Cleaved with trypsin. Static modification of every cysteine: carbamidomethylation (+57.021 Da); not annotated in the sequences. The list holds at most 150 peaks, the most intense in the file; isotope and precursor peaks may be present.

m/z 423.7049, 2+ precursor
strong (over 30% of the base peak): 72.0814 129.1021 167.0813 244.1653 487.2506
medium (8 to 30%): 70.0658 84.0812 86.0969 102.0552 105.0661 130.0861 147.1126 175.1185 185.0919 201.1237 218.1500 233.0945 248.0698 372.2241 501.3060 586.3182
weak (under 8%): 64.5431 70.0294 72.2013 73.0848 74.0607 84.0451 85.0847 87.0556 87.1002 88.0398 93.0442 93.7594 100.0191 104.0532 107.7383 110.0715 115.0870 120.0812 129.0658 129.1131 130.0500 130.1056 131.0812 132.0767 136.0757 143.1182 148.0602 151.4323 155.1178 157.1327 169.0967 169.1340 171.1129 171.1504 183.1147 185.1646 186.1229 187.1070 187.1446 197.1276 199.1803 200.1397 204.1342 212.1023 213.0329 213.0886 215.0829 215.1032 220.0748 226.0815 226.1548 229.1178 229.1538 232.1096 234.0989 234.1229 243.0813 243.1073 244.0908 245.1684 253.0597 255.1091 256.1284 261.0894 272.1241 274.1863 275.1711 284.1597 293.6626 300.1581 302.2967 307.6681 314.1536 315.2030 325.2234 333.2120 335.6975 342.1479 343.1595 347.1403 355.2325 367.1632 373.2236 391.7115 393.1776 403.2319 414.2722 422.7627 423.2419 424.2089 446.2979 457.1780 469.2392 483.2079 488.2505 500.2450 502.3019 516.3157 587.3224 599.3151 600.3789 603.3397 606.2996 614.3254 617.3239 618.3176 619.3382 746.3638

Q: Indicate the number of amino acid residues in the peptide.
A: 8 residues long.

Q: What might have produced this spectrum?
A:
#1 EMVDGAPK - very strong

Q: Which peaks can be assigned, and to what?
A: 70.0658: imm(P); 72.0814: imm(V); 73.0848: imm(V) M+1; 84.0451: imm(E-H2O); 84.0812: imm(K-NH3); 85.0847: imm(K-NH3) M+1; 88.0398: imm(D); 102.0552: a1; 104.0532: imm(M); 129.0658: int(GA); 129.1021: y1-H2O; 130.0861: y1-NH3; 147.1126: y1; 169.0967: int(AP); 187.1070: int(VD-CO); 215.1032: int(VD); 226.1548: y2-H2O; 233.0945: a2; 234.0989: a2 M+1; 243.0813: b2-H2O; 244.0908: int(DGA); 244.1653: y2; 245.1684: y2 M+1; 261.0894: b2; 272.1241: int(VDG); 293.6626: y6^2; 315.2030: y3; 342.1479: b3-H2O; 343.1595: int(VDGA); 372.2241: y4; 373.2236: y4 M+1; 457.1780: b4-H2O; 469.2392: y5-H2O; 487.2506: y5; 488.2505: y5 M+1; 586.3182: y6; 587.3224: y6 M+1

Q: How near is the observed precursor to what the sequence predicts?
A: That is an error of -0.1 ppm, since the calculated m/z is 423.7049.

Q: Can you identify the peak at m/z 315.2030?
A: What appears at m/z 315.2030 is y3, namely the last 3 residues (APK), charge 1+.

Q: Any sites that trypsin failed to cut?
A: Zero missed sites.